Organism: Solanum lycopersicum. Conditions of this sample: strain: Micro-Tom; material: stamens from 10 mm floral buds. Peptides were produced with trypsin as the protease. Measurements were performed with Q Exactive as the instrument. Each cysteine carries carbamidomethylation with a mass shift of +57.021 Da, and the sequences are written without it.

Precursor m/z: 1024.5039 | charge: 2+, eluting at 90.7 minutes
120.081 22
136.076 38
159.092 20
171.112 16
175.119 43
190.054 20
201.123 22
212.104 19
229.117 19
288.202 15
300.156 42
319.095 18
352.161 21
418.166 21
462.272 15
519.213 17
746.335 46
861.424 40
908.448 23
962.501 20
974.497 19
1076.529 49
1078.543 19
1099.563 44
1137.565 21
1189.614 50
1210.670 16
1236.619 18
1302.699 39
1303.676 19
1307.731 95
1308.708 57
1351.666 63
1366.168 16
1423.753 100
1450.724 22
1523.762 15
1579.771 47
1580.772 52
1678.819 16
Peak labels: {"136.076": "Imm-Y", "159.092": "Imm-W", "175.119": "y1", "352.161": "b4-H2O", "861.424": "y7", "974.497": "y8", "1137.565": "y9", "1236.619": "y10", "1351.666": "y11", "1450.724": "y12", "1579.771": "y13", "1580.772": "y13 M+1", "1678.819": "y14"}
Match: GNPTVEVDVYLSNGLWER
Reliability: 99%
Mods: none
Intensity explained: 33%
Backbone bonds with an ion: 9 of 17
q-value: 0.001
From protein: phosphopyruvate hydratase (A0A3Q7IP06)
Protein positions: 17-34
Stretches of unproven order: G1-T4, S12-E17